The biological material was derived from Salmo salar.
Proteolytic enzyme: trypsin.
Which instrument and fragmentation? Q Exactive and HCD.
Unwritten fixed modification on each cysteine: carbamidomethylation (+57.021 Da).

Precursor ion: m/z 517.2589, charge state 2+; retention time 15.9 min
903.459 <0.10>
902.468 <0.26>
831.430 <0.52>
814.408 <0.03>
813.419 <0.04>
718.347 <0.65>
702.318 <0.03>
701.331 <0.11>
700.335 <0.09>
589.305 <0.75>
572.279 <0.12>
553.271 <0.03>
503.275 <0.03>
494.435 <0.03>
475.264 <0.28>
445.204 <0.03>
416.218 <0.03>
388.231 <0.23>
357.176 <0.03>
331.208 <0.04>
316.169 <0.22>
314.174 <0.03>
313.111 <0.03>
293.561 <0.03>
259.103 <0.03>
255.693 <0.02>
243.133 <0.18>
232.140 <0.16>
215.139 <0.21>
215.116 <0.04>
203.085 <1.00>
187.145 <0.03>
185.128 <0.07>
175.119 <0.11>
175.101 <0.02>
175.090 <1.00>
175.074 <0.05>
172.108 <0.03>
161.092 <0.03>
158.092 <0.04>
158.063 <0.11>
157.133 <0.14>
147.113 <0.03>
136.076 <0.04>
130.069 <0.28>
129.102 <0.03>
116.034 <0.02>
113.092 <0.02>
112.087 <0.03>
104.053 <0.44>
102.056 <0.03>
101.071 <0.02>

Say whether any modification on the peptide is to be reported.
No, none to report.

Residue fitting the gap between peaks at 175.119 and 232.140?
Delta = 57.021; match: glycine (G) (residue mass 57.021).

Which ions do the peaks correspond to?
175.12 y1+ +R | 232.14 y2+ +G | 331.21 y3+ +V | 388.23 y4+ +G | 475.26 y5+ +S | 589.31 y6+ +N | 718.35 y7+ +E | 831.43 y8+ +L | 416.22 y8++ | 902.47 y9+ +A | 203.09 b2+ +MA | 316.17 b3+ +L | 158.09 y1-NH3+ | 215.12 y2-NH3+ | 572.28 y6-NH3+ | 700.34 y7-H2O+ | 813.42 y8-H2O+ | 814.41 y8-NH3+ | 175.09 a2+ | 157.13 internal AL-CO | 185.13 internal AL | 215.14 internal LE-CO | 243.13 internal LE | 259.10 internal NSG | 357.18 internal LEN | 102.06 imm E | 104.05 imm M | 112.09 imm R-NH3

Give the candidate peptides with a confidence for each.
MALENSGVGR
Probability correct: 99%

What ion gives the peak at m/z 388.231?
m/z 388.231 corresponds to y4+, i.e. the last 4 residues (GVGR), charge 1+.

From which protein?
Inter-alpha-trypsin inhibitor heavy chain H3 isoform X1 (LOC106583443, A0A1S3P657), residues 421 to 430; it is shared, with other genes numbering 1.

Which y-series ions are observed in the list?
y1, y2, y3, y4, y5, y6, y7, y8 and y9.